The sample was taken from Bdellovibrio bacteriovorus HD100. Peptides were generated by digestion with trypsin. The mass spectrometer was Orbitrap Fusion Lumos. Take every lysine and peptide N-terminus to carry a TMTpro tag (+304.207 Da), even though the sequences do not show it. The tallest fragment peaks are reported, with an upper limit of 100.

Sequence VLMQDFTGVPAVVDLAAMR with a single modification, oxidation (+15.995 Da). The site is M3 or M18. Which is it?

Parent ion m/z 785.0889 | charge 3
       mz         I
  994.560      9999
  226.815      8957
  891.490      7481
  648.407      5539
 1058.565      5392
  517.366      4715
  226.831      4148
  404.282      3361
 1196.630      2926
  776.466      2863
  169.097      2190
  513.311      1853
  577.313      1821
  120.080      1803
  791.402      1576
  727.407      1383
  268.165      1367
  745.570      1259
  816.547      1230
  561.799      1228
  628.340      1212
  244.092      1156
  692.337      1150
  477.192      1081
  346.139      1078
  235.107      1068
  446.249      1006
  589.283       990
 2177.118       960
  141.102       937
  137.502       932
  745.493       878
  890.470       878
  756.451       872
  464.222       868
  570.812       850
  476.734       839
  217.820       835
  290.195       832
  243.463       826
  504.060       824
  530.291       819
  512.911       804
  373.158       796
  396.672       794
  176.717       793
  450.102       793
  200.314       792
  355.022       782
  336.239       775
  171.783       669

The site is M18, and the peptide is written VLMQDFTGVPAVVDLAAM(+15.99)R. Evidence: b_3 at 648.407, b_5 at 891.490 and y_10 at 1058.565. Fits M18. Does not fit M3.

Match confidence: almost certain
Identified fragments: 120.080 = immonium F | 141.102 = int PA-28 | 169.097 = int PA | 244.092 = int QD | 268.165 = int VPA | 404.282 = b_1 | 513.311 = y_5-64 | 517.366 = b_2 | 570.812 = y_11-17^2 | 577.313 = y_5 | 628.340 = y_6-64 | 648.407 = b_3 | 692.337 = y_6 | 727.407 = y_7-64 | 776.466 = b_4 | 791.402 = y_7 | 890.470 = y_8 | 891.490 = b_5 | 994.560 = y_10-64 | 1058.565 = y_10 | 1196.630 = b_8